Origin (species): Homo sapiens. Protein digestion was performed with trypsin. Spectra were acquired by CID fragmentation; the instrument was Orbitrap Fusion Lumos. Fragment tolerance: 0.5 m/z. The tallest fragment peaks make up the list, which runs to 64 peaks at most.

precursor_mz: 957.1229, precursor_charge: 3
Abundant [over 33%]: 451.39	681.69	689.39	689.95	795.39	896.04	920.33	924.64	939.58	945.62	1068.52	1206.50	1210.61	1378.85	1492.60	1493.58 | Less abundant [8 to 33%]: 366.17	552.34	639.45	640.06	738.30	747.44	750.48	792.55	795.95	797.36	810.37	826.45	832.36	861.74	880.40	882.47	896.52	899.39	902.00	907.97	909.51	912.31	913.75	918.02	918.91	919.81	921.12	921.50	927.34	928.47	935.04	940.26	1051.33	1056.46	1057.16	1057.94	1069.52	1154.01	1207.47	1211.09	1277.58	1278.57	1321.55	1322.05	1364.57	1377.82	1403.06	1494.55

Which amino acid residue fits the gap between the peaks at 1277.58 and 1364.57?
Gap 86.99: serine (S), residue mass 87.03.

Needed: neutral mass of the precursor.
It comes to 2868.347 Da, via (m/z − 1.00728) × 3.

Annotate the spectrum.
[(451.39, "y1"), (552.34, "y2"), (639.45, "b12++"), (689.39, "y9++"), (792.55, "y4-H2O"), (795.39, "b15++"), (797.36, "y11++"), (810.37, "y4"), (832.36, "y12++"), (896.04, "y21+++"), (919.81, "y22+++"), (939.58, "y5"), (1068.52, "y6"), (1069.52, "y6 13C"), (1206.50, "b11"), (1207.47, "b11 13C"), (1277.58, "b12"), (1278.57, "b12 13C"), (1364.57, "b13"), (1377.82, "y9"), (1378.85, "y22++"), (1492.60, "b14")]

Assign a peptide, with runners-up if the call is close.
{"(+42.01)-AAPEEHDSPTEASQPIVEEEETK(+304.21)": 0.99}

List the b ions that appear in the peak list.
b11, b12, b13, b14 and b15.

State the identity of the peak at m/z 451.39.
m/z: 451.39 | Ion: y1 | Description: the last residue (K), charge 1+

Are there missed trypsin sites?
No, none.